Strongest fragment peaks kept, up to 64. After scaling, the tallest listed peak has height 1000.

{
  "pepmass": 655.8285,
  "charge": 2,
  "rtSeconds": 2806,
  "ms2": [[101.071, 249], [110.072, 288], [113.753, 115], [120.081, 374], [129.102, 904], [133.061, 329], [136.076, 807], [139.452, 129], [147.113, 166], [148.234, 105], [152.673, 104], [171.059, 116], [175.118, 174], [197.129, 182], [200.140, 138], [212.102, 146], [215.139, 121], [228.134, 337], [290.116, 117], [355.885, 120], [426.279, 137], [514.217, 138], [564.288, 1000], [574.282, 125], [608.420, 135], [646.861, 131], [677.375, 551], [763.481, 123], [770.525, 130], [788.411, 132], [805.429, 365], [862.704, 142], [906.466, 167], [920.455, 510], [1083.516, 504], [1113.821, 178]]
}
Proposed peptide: GGIYDQLGGGFAR - 99%
PTMs: none
Formula: C58H87N17O18
Calculated mass: 1309.6415 Da
Cleavages seen: 6 of 12
Order taken from the database: G1-I3, G8-A12
Identified fragments: {"101.071": "Imm-Q", "120.081": "Imm-F", "136.076": "Imm-Y", "175.118": "y1", "200.140": "a3", "228.134": "b3", "564.288": "y6", "677.375": "y7", "788.411": "y8-NH3", "805.429": "y8", "920.455": "y9", "1083.516": "y10"}

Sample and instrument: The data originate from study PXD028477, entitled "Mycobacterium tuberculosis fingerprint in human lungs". Species listed for the study: Homo sapiens and Mycobacterium tuberculosis H37Rv. Recorded for this sample: material: exhaled breath condensate; extract: total protein, trypsin digest. The proteins were cleaved with trypsin. Instrument = Q Exactive HF-X.